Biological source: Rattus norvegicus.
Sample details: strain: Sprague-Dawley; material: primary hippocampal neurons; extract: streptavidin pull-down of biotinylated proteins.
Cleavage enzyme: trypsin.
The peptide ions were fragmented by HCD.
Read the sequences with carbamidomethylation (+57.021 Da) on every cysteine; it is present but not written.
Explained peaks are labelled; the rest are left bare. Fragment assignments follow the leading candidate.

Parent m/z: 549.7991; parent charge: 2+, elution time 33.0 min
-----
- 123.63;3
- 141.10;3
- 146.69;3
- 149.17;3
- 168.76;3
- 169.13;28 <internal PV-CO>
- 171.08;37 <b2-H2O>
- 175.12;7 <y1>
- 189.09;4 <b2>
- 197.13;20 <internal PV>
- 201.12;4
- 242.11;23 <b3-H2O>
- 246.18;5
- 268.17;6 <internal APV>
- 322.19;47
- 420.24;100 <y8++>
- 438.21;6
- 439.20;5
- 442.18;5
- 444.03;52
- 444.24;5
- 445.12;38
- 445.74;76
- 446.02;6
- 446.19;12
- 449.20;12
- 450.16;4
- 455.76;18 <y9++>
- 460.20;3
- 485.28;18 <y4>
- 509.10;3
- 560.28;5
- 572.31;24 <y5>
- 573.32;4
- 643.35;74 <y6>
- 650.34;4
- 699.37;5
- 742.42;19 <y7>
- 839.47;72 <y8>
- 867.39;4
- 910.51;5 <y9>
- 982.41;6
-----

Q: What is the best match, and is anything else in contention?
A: STAPVASPNVR
How sure: near certain, 99%
Alternatives: nothing close

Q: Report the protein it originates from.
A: Pyruvate carboxylase, mitochondrial (Pc, P52873), residues 20 to 30.